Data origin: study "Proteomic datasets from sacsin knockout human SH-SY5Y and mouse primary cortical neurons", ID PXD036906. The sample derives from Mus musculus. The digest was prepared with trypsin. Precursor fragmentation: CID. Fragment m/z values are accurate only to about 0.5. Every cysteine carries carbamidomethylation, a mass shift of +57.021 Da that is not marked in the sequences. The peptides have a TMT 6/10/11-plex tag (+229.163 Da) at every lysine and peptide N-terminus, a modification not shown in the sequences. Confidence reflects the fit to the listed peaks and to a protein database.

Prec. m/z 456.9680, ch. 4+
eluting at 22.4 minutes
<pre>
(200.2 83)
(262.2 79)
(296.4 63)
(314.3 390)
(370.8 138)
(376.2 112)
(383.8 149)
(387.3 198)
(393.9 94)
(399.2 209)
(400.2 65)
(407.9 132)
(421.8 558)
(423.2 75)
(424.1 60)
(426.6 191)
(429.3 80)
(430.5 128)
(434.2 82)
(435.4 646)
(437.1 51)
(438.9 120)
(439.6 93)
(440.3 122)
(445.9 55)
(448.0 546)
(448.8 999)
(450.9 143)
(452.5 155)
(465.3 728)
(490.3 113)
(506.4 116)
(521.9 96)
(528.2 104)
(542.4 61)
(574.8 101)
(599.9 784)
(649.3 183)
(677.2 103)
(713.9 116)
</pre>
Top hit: VTSCHDPGDVEHSR
Assignment confidence: 99%
Competing matches: none in contention
Modified residues: only the fixed ones; Formula: C71[13C]4H118N23[15N]O27S; Calculated mass: 1823.8424 Da; Error: +0.3 ppm; Species: Mus musculus; Measured neutral mass: 1823.843 Da; Order not fixed by the main ion series: V1-S3, P7-G8, S13-R14
Peaks accounted for: 200.2 y3++, 262.2 y2, 314.3 y5++, 383.8 y10+++, 399.2 y3, 407.9 b5++, 437.1 y11+++, 448.8 y8++, 452.5 prec-H2O++++, 465.3 b6++, 506.4 y9++, 528.2 y4, 542.4 b8++, 574.8 y10++, 599.9 b9++, 649.3 b10++ or a4, 677.2 b4, 713.9 b11++